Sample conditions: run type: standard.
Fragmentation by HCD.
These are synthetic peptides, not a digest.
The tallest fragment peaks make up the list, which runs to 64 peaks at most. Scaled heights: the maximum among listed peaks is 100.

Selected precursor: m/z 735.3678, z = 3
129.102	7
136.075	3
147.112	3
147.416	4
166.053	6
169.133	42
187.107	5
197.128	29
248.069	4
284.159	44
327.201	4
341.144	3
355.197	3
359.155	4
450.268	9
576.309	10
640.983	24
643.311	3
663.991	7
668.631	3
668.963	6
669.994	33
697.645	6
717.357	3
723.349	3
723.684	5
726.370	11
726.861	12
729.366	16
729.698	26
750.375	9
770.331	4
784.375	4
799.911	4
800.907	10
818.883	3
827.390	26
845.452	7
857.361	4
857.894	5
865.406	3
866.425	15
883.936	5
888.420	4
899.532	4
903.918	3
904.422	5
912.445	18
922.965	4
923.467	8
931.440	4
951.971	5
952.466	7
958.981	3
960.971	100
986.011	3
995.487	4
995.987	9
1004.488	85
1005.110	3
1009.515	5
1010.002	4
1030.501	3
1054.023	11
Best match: PVSPGISDANDHDLREPSGIK, probability 99%
PTMs: none; Molecular formula: C93H150N28O34; Precursor error: -2.4 ppm; Cleavages seen: 10 of 20; Precursor neutral mass: 2203.082 Da; Order taken from the database: S7-D8, A9-D11, H12-D13, L14-I20
Annotation:
129.102	7 y(1)-H2O
136.075	3 n/a
147.112	3 y(1)
147.416	4 n/a
166.053	6 n/a
169.133	42 a(2)
187.107	5 internal VS
197.128	29 b(2)
248.069	4 n/a
284.159	44 b(3)
327.201	4 n/a
341.144	3 n/a
355.197	3 internal SPGI
359.155	4 n/a
450.268	9 y(8)^2
576.309	10 y(10)^2
640.983	24 y(18)^3
643.311	3 n/a
663.991	7 n/a
668.631	3 n/a
668.963	6 n/a
669.994	33 y(19)^3
697.645	6 n/a
717.357	3 y(13)-H2O^2
723.349	3 n/a
723.684	5 n/a
726.370	11 y(13)^2
726.861	12 n/a
729.366	16 parent-H2O^3
729.698	26 parent-NH3^3
750.375	9 n/a
770.331	4 n/a
784.375	4 n/a
799.911	4 n/a
800.907	10 n/a
818.883	3 y(15)-NH3^2
827.390	26 y(15)^2
845.452	7 n/a
857.361	4 n/a
857.894	5 n/a
865.406	3 n/a
866.425	15 n/a
883.936	5 y(16)^2
888.420	4 n/a
899.532	4 y(8)
903.918	3 n/a
904.422	5 n/a
912.445	18 y(17)^2
922.965	4 n/a
923.467	8 n/a
931.440	4 n/a
951.971	5 y(18)-H2O^2
952.466	7 y(18)-NH3^2
958.981	3 n/a
960.971	100 y(18)^2
986.011	3 n/a
995.487	4 y(19)-H2O^2
995.987	9 y(19)-H2O^2 isotope
1004.488	85 y(19)^2
1005.110	3 n/a
1009.515	5 n/a
1010.002	4 n/a
1030.501	3 n/a
1054.023	11 y(20)^2